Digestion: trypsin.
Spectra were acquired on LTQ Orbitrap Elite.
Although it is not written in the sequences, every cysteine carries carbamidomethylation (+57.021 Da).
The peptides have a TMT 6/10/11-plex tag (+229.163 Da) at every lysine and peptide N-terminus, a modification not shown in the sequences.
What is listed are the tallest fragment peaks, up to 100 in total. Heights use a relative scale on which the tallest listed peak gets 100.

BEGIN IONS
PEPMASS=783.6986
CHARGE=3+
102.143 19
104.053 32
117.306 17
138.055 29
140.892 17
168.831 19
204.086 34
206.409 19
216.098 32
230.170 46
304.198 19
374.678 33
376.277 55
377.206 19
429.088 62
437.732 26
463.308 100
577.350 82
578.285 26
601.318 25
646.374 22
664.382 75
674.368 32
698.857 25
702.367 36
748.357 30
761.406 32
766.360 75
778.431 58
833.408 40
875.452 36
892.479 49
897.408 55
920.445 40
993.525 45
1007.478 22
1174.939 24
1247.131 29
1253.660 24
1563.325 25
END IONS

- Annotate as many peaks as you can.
  376.28 -> y1, 463.31 -> y2, 577.35 -> y3, 664.38 -> y4, 778.43 -> y5, 892.48 -> y6, 993.53 -> y7, 377.21 -> b1, 578.29 -> b4, 766.36 -> b6, 897.41 -> b7, 646.37 -> y4-H2O, 761.41 -> y5-NH3, 875.45 -> y6-NH3, 437.73 -> y6-H2O++, 601.32 -> b5-CH4SO, 702.37 -> b6-CH4SO, 748.36 -> b6-H2O, 833.41 -> b7-CH4SO, 216.10 -> internal NT, 104.05 -> imm(M), 230.17 -> whole tag

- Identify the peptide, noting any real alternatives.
  M[Oxidation]SGGSTMSSGGGNTNNSNSK [99%]

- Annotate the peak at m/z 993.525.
  m/z 993.525 is y7: the last 7 residues (TNNSNSK), charge 1+.